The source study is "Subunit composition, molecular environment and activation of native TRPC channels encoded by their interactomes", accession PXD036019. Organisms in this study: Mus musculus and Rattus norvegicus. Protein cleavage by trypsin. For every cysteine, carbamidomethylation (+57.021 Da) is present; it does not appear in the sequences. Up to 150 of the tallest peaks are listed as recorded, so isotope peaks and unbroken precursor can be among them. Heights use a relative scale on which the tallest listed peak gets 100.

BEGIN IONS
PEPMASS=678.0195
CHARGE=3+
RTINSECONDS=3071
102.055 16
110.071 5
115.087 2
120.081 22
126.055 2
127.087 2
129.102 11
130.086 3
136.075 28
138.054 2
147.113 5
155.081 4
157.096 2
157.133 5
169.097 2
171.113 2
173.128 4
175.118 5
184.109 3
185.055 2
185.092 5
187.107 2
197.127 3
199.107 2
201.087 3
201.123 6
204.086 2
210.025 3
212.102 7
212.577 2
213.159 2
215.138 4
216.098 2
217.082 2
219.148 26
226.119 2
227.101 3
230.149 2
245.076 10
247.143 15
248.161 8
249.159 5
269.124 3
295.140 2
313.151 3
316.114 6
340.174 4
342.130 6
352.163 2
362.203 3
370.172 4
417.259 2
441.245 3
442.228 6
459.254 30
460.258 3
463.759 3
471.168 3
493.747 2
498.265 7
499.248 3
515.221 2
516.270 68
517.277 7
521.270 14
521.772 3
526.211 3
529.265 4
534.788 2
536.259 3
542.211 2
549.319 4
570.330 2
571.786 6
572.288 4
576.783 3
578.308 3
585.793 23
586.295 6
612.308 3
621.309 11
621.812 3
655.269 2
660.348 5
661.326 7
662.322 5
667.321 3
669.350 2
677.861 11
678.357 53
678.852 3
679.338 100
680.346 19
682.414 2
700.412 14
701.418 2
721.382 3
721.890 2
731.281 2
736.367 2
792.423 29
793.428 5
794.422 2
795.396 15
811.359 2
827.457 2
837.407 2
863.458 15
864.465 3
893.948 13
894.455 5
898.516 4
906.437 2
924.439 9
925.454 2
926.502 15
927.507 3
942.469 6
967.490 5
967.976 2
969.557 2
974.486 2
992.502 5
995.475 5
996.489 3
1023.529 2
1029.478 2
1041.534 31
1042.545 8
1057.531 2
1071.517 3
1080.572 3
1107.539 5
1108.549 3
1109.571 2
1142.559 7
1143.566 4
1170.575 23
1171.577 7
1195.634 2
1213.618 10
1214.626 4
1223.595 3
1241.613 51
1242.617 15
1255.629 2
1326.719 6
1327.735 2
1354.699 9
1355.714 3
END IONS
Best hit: VFLRPSPENEAIYGPNTK
Posterior probability: 0.99
Alternative assignments: none
PTMs: none
Explained intensity: 40%
Bond coverage: 12 of 17
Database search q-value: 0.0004
Organism: Rattus norvegicus
Observed mass: 2031.037 Da
Order not fixed by the main ion series: V1-F2, L3-S6, P7-E8
Interpreted peaks:
* 516.270 = y5
* 459.254 = y4
* 792.423 = y7
* 136.075 = Y immonium
* 219.148 = a2
* 120.081 = F immonium
* 102.055 = E immonium
* 926.502 = b8
* 863.458 = y8
* 247.143 = b2
* 700.412 = b6
* 129.102 = y1-H2O
* 248.161 = y2
* 661.326 = y6-H2O
* 517.277 = y5 13C
* 212.102 = internal PN
* 498.265 = y5-H2O
* 442.228 = y4-NH3
* 662.322 = y6-H2O 13C
* 992.502 = y9
* 793.428 = y7 13C
* 185.092 = internal PS
* 147.113 = y1
* 370.172 = internal GPNT
* 340.174 = y6(2+)
* 898.516 = a8
* 155.081 = internal GP
* 864.465 = y8 13C
* 130.086 = y1-NH3
* 227.101 = internal PE
* 612.308 = b11-NH3(2+)
* 499.248 = y5-NH3
* 269.124 = internal GPN
* 927.507 = b8 13C
* 201.087 = internal EA
* 576.783 = b10-NH3(2+)
* 1223.595 = b11-NH3
* 441.245 = y4-H2O
* 362.203 = y3
* 184.109 = internal PN-CO
* 463.759 = b8(2+)
* 313.151 = internal PNT
* 460.258 = y4 13C
* 157.096 = internal PS-CO
* 974.486 = y9-H2O
* 417.259 = internal FLR
* 1023.529 = b9-NH3
* 216.098 = internal NT
* 701.418 = b6 13C
* 127.087 = internal GP-CO
* 199.107 = internal PE-CO
* 794.422 = y7 13C2
* 295.140 = internal PNT-H2O
* 230.149 = y2-H2O